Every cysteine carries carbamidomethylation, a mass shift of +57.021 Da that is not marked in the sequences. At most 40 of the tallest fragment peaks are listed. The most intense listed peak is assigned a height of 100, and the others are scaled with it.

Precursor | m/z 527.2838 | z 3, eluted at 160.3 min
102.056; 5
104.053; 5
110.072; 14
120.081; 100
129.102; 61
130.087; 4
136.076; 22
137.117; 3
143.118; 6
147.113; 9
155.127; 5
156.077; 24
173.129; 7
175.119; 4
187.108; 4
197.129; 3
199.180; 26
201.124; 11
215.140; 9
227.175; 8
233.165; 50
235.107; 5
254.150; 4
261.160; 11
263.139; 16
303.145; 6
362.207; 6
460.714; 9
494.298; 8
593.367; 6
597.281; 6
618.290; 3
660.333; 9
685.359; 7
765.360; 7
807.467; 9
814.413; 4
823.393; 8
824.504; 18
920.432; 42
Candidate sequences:
#1 FLTGIKPPEFFFH: high
Modifications: none | Mass error: +3.8 ppm | Source protein: DNA-directed RNA polymerase I subunit RPA1 (POLR1A, O95602) | Neutral mass: 1578.830 Da | Order taken from the database: F1-L2, G4-K6, P7-E9
Fragment ions: y1 (156.077), y2 (303.145), y4 (597.281), y7 (920.432), y7²⁺ (460.714), y11²⁺ (660.333), b2 (261.160), b3 (362.207), a2 (233.165), int. LT-H2O (197.129), int. LT (215.140), int. PPEFF (618.290), int. PPEFFF (765.360), immonium E (102.056), immonium H (110.072), immonium F (120.081)

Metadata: The sample material stems from Homo sapiens. Recorded for this sample: material: prostate tissue, FFPE radical prostatectomy; extract: whole cell protein extract, FASP digest; method: super-SILAC spike-in, SAX fractionation, Q Exactive. Fragmentation technique: HCD.